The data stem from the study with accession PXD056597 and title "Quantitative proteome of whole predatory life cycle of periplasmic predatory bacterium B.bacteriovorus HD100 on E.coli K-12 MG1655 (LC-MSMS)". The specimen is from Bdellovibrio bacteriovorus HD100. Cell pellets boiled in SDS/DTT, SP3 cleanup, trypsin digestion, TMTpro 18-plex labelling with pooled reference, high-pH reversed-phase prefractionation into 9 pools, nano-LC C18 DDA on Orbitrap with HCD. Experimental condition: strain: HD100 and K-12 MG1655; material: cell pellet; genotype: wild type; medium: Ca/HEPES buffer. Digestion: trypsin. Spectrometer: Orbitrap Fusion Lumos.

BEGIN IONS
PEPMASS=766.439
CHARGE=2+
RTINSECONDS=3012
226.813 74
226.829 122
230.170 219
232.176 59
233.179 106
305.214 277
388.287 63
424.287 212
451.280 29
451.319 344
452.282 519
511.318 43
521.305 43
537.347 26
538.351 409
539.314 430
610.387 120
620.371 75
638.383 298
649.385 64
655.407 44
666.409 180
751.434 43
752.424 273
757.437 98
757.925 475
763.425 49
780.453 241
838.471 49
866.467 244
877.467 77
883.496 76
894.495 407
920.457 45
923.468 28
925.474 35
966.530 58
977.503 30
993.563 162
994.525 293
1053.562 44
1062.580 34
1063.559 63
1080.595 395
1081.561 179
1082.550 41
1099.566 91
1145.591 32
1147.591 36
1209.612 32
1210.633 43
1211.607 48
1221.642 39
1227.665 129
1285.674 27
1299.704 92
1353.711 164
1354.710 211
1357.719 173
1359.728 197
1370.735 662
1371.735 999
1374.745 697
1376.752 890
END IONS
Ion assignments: 451.319 y1+ | 538.351 y2+ | 666.409 y3+ | 780.453 y4+ | 894.495 y5+ | 993.563 y6+ | 1080.595 y7+ | 452.282 b1+ | 539.314 b2+ | 638.383 b3+ | 752.424 b4+ | 866.467 b5+ | 994.525 b6+ | 1081.561 b7+ | 649.385 y3-NH3+ | 763.425 y4-NH3+ | 877.467 y5-NH3+ | 1062.580 y7-H2O+ | 521.305 b2-H2O+ | 620.371 b3-H2O+ | 977.503 b6-NH3+ | 424.287 a1+ | 511.318 a2+ | 610.387 a3+ | 838.471 a5+ | 966.530 a6+ | 1053.562 a7+ | 757.437 p-H2O++ | 757.925 p-NH3++ | 305.214 intact tag
Interpretation: (+304.21)-FSVNNQSK(+304.21) [almost certain]
Calculated mass: 1530.8651 Da; Cleavages seen: 7 of 7; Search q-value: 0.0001; Protein: Outer membrane protein beta-barrel domain-containing protein (Bd1946, Q6MLR1); Location: 126-133; Residues whose order the peaks leave open: none